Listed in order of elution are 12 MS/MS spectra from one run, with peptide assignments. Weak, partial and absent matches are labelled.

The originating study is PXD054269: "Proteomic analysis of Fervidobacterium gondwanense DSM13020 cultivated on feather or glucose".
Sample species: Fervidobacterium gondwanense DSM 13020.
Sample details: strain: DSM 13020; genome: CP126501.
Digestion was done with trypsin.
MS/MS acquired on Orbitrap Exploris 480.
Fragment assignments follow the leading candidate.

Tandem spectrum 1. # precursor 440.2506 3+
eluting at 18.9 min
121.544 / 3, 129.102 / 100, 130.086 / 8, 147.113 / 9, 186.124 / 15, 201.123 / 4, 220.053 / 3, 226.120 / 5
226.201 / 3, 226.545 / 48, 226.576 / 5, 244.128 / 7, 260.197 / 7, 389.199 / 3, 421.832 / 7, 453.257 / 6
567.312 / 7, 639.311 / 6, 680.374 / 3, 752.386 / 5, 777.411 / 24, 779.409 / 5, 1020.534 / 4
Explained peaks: y_1-H2O = 129.102; y_6 = 777.411; b_2 = 186.124; y_1 = 147.113; y_1-NH3 = 130.086; y_9^2 = 567.312; y_2 = 260.197; y_7^2 = 453.257; y_8 = 1020.534
Suggested sequence: GKIDKPYQELK - confident, 99%
Elemental formula: C60H99N15O18
Calculated mass: 1317.7293 Da
Explained intensity: 62%
Bond coverage: 6 of 10
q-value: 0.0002
Precursor neutral mass: 1317.730 Da
Residues whose order the peaks leave open: G1-K2, P6-E9

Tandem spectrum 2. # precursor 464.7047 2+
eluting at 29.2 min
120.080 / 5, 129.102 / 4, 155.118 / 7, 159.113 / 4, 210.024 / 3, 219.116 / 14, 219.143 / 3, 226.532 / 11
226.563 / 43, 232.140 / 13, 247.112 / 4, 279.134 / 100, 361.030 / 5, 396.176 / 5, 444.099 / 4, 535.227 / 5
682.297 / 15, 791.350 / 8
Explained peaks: y_6 = 682.297; a_2 = 219.116; y_2 = 232.140; y_5 = 535.227; immonium F = 120.080; b_2 = 247.112
Suggested sequence: M[+15.9949]VFMGDGR - probable, 90%
Elemental formula: C38H61N11O12S2
Calculated mass: 927.3943 Da
Explained intensity: 22%
Bond coverage: 3 of 7
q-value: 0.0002
Precursor neutral mass: 927.395 Da
Residues whose order the peaks leave open: M1-V2, M4-D6, G7-R8

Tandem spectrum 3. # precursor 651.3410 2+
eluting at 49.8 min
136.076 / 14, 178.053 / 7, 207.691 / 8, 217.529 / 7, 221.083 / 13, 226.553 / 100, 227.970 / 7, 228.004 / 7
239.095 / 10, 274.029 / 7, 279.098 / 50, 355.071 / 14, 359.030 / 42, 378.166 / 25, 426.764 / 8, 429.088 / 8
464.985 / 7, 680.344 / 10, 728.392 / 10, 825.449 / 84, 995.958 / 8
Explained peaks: y_7 = 825.449; b_2 = 279.098; b_3 = 378.166; immonium Y = 136.076; y_6 = 728.392
Suggested sequence: YDVVPPNIQEK - probable, 90%
Elemental formula: C59H92N14O19
Calculated mass: 1300.6663 Da
Explained intensity: 41%
Bond coverage: 4 of 10
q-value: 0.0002
Precursor neutral mass: 1300.667 Da
Residues whose order the peaks leave open: Y1-D2, P6-K11

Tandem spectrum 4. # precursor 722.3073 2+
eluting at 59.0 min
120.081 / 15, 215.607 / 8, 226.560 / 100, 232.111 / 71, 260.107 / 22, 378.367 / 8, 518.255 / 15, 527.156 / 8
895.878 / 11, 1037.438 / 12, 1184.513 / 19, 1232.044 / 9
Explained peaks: a_2 = 232.111; b_2 = 260.107; y_9 = 1184.513; immonium F = 120.081; y_4 = 518.255; y_8 = 1037.438
Suggested sequence: C[+57.0215]VFC[+57.0215]DMINQEK - probable, 90%
Elemental formula: C59H94N16O20S3
Calculated mass: 1442.5992 Da
Explained intensity: 52%
Bond coverage: 3 of 10
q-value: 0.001
Precursor neutral mass: 1442.600 Da
Residues whose order the peaks leave open: C1-V2, C4-I7, N8-K11

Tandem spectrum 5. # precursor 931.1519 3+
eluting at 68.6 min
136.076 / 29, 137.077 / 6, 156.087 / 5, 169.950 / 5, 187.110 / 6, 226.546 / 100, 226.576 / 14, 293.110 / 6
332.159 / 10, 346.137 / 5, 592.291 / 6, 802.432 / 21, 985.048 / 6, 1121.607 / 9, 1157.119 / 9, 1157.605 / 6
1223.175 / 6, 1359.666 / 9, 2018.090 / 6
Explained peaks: immonium Y = 136.076; y_7 = 802.432; b_3-H2O = 332.159; y_21^2 = 1121.607; y_12 = 1359.666; y_22^2 = 1157.119; y_18^2 = 985.048; b_22^2 = 1157.605; y_5 = 592.291; b_2 = 187.110
Suggested sequence: VSYEAGSEGVVLLKNDNTLPINETTK - probable, 90%
Elemental formula: C121H199N31O44
Calculated mass: 2790.4287 Da
Explained intensity: 42%
Bond coverage: 8 of 25
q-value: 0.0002
Precursor neutral mass: 2790.434 Da
Residues whose order the peaks leave open: V1-S2, Y3-E4, G6-E8, G9-K14, N15-L19, P20-I21, E23-K26

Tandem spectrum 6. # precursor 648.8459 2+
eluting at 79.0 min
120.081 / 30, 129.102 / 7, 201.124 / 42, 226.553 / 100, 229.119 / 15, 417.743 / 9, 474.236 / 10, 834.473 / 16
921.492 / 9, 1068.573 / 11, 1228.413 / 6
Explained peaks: a_2 = 201.124; immonium F = 120.081; y_8 = 834.473; b_2 = 229.119; y_10 = 1068.573; int PAAAY = 474.236; y_8^2 = 417.743; y_1-H2O = 129.102
Suggested sequence: DIFSPAAAYITK - probable, 90%
Elemental formula: C61H93N13O18
Calculated mass: 1295.6762 Da
Explained intensity: 55%
Bond coverage: 2 of 11
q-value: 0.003
Precursor neutral mass: 1295.677 Da
Residues whose order the peaks leave open: D1-I2, F3-S4, P5-K12

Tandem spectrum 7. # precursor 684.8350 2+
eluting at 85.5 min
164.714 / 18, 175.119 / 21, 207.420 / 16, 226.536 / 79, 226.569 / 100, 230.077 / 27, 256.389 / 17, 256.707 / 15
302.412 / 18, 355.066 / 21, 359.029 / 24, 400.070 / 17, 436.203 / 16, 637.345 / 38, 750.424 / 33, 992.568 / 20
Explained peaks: y_4 = 637.345; y_5 = 750.424; b_3 = 230.077; y_1 = 175.119
Suggested sequence: DGGM[+15.9949]EIIWYIR - confident, 99%
Elemental formula: C62H93N15O18S
Calculated mass: 1367.6544 Da
Explained intensity: 25%
Bond coverage: 4 of 10
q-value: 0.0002
Precursor neutral mass: 1367.655 Da
Residues whose order the peaks leave open: D1-G3, M4-I6, W8-I10

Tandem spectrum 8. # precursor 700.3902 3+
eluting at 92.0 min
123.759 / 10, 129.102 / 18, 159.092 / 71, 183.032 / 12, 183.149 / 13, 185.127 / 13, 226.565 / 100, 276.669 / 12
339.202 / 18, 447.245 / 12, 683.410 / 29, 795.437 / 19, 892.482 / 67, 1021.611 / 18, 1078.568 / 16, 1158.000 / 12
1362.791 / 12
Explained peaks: immonium W = 159.092; y_8 = 892.482; b_6 = 683.410; y_7 = 795.437; int QPL = 339.202; y_1-H2O = 129.102; b_9 = 1021.611; y_9 = 1078.568
Suggested sequence: VKIDVQPLQWPTFLDATK - possible, 60%; else other - possible, 40%
Precursor neutral mass: 2098.149 Da

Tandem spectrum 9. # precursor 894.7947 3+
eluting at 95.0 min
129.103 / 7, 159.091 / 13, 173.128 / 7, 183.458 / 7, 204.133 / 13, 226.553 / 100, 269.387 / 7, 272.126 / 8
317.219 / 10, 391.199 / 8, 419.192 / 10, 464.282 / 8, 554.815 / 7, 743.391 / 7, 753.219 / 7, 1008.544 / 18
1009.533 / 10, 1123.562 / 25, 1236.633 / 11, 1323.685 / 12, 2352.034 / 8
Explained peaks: y_11 = 1123.562; y_10 = 1008.544; y_2 = 204.133; immonium W = 159.091; y_13 = 1323.685; y_12 = 1236.633; b_4 = 419.192; y_3 = 317.219; y_4 = 464.282; b_3 = 272.126; a_4 = 391.199; a_2 = 129.103
Suggested sequence: VGDFVVKEGEWLSIDGTTGEVFLGK - probable, 90%
Elemental formula: C123H188N28O39
Calculated mass: 2681.3588 Da
Explained intensity: 47%
Bond coverage: 9 of 24
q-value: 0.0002
Precursor neutral mass: 2681.362 Da
Residues whose order the peaks leave open: V1-D3, V5-L12, G16-V21, G24-K25

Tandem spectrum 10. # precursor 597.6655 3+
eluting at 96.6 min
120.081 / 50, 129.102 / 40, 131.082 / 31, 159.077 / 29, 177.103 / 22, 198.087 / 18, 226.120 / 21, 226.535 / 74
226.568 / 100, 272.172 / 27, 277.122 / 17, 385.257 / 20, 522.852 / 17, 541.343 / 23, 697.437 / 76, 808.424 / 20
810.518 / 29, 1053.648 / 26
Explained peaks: y_7 = 697.437; immonium F = 120.081; a_2 = 131.082; y_8 = 810.518; b_2 = 159.077; y_2 = 272.172; y_10 = 1053.648; y_5 = 541.343; y_3 = 385.257; b_3-H2O = 198.087
Suggested sequence: GTGFEFVDKIVGGVIPR - probable, 90%
Elemental formula: C83H131N21O23
Calculated mass: 1789.9727 Da
Explained intensity: 51%
Bond coverage: 7 of 16
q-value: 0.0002
Precursor neutral mass: 1789.975 Da
Residues whose order the peaks leave open: G1-T2, G3-V7, D8-K9, V11-G12, G13-V14, P16-R17

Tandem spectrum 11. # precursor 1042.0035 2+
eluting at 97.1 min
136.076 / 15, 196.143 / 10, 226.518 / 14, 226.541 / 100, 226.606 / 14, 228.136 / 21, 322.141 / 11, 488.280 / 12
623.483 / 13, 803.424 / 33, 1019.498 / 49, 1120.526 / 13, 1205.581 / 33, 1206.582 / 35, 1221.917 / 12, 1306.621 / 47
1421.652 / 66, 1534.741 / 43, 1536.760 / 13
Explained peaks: y_12 = 1421.652; y_9 = 1019.498; y_11 = 1306.621; y_13 = 1534.741; y_10 iso1 = 1206.582; y_10 = 1205.581; y_7 = 803.424; b_2 = 228.136; immonium Y = 136.076; y_4 = 488.280; int TGY = 322.141
Suggested sequence: LNTGYLDTWTDSLDEAIR - probable, 90%
Elemental formula: C91H139N23O33
Calculated mass: 2081.9906 Da
Explained intensity: 66%
Bond coverage: 8 of 17
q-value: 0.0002
Precursor neutral mass: 2081.992 Da
Residues whose order the peaks leave open: L1-N2, T3-Y5, T10-D11, S12-D14, E15-R18

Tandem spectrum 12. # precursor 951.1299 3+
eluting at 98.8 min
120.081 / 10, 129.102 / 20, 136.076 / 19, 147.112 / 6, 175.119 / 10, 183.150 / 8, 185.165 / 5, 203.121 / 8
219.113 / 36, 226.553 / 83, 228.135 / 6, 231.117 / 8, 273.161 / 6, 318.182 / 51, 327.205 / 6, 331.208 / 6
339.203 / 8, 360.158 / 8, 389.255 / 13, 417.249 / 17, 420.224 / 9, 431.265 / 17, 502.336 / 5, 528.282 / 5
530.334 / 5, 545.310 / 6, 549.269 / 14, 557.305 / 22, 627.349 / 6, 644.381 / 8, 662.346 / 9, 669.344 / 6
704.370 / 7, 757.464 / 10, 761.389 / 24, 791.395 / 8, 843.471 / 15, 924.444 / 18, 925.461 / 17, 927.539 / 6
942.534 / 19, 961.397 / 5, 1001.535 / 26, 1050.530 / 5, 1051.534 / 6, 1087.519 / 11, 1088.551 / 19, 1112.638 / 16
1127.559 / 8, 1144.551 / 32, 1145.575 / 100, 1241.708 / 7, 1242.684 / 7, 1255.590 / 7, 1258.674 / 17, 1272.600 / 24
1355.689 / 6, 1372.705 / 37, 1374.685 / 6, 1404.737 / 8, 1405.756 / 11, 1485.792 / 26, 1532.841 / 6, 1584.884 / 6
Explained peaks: y_10 = 1144.551; y_11 = 1272.600; y_7 = 761.389; y_5 = 557.305; immonium Y = 136.076; y_8 = 924.444; int IKF = 389.255; y_9 = 1087.519; y_1 = 175.119; immonium F = 120.081; int PFD = 360.158; y_11-NH3 = 1255.590; y_6 = 704.370; b_9 iso1 = 1051.534; y_3 = 331.208; b_9 = 1050.530
Suggested sequence: TSIKFPFDNMLDGIQGYYGFPEGVR - probable, 90%
Elemental formula: C132H191N31O38S
Calculated mass: 2850.3687 Da
Explained intensity: 23%
Bond coverage: 10 of 24
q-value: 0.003
Precursor neutral mass: 2850.368 Da
Residues whose order the peaks leave open: T1-N9, M10-I14, P21-E22, G23-V24